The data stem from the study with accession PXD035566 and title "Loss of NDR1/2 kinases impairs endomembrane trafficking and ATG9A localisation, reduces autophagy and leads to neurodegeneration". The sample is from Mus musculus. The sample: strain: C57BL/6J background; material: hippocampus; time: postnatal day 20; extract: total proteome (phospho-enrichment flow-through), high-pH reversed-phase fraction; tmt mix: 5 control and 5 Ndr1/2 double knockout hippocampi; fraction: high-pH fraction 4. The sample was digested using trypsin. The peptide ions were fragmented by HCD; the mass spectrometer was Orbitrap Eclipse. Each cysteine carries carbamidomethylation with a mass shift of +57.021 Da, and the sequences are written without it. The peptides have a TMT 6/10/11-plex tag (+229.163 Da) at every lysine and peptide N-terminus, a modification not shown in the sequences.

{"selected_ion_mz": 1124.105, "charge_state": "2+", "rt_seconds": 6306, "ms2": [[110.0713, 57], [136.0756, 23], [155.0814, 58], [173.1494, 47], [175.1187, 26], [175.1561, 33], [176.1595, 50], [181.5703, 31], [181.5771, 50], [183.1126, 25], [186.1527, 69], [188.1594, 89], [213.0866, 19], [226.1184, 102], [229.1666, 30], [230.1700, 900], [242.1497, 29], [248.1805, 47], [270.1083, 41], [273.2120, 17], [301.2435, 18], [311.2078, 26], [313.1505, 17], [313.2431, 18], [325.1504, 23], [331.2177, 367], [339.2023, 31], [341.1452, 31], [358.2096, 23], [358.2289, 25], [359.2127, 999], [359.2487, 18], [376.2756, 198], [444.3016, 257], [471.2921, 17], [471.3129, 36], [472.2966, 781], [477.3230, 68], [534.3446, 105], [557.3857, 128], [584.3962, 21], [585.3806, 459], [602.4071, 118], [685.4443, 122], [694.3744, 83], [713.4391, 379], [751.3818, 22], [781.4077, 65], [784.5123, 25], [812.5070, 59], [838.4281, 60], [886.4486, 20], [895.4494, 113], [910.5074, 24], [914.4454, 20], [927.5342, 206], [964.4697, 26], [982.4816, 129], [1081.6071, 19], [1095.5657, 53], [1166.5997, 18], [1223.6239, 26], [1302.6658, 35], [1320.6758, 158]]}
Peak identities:
* 376.2756 = y1
* 477.3230 = y2
* 534.3446 = y3
* 694.3744 = y4
* 781.4077 = y5
* 838.4281 = y6
* 895.4494 = y7
* 982.4816 = y8
* 1095.5657 = y9
* 1166.5997 = y10
* 1223.6239 = y11
* 1320.6758 = y12
* 359.2127 = b1
* 472.2966 = b2
* 585.3806 = b3
* 713.4391 = b4
* 812.5070 = b5
* 927.5342 = b6
* 1081.6071 = b8
* 359.2487 = y1-17
* 964.4697 = y8-18
* 1302.6658 = y12-18
* 910.5074 = b6-17
* 331.2177 = a1
* 444.3016 = a2
* 557.3857 = a3
* 685.4443 = a4
* 784.5123 = a5
* 155.0814 = int. PG
* 213.0866 = int. DP
* 226.1184 = int. PGA
* 242.1497 = int. LQ
* 270.1083 = int. DPG
* 339.2023 = int. PGAL
* 341.1452 = int. DPGA
* 230.1700 = intact tag
Assignment: ELLQVDPGALSGGSCGTK, probability 0.99
Elemental formula: C90[13C]8H165N23[15N]2O32S; Backbone bonds with an ion: 17 of 17; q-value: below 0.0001; Protein match: Signal-induced proliferation-associated 1-like protein 3 (Sipa1l3, G3X9J0); Residues: 234-251